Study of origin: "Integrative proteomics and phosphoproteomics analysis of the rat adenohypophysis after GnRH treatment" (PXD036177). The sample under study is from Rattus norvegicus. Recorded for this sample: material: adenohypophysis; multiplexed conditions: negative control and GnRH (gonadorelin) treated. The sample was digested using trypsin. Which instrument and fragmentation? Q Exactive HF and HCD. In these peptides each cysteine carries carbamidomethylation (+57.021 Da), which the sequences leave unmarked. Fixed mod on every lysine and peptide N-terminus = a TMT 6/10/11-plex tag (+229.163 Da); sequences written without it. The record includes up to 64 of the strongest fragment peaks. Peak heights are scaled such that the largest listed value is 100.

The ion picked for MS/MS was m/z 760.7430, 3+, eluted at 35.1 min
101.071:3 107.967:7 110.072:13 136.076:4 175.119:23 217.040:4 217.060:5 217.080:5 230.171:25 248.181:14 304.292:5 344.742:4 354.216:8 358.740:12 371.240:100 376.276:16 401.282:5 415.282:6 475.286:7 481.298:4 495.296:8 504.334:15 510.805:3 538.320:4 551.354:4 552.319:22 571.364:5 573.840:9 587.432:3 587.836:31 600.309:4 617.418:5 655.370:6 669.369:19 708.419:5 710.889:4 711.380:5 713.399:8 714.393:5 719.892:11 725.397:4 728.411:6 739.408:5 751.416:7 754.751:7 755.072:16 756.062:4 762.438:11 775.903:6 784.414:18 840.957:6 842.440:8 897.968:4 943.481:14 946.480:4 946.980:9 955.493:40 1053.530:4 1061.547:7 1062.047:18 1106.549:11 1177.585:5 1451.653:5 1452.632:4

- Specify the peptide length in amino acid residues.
  It has 15 residues.

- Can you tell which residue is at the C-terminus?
  R, arginine.

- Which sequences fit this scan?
  KEICNAYTELNDPVR [0.99]

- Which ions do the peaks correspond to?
  136.076 → imm Y
175.119 → y1
230.171 → cleaved tag
354.216 → y3-NH3
358.740 → b2 2+
371.240 → y3
415.282 → b3 2+
495.296 → b4 2+
552.319 → b5 2+
587.432 → b1
587.836 → b6 2+
600.309 → y5
669.369 → b7 2+
710.889 → b8-H2O 2+
711.380 → b8-NH3 2+
713.399 → y6
719.892 → b8 2+
755.072 → parent-NH3 3+
775.903 → b9-NH3 2+
784.414 → b9 2+
840.957 → b10 2+
842.440 → y7
897.968 → b11 2+
943.481 → y8
946.480 → b12-H2O 2+
946.980 → b12-NH3 2+
955.493 → b12 2+
1106.549 → y9
1177.585 → y10
1451.653 → y12

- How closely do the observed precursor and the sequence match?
  Calculated m/z: 760.7401; error: +3.8 ppm.

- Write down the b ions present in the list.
  b1, b2, b3, b4, b5, b6, b7, b8, b9, b10, b11 and b12.

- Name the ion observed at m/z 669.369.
  Peak m/z 669.369 -> b7 2+: the first 7 residues (KEICNAY), charge 2+.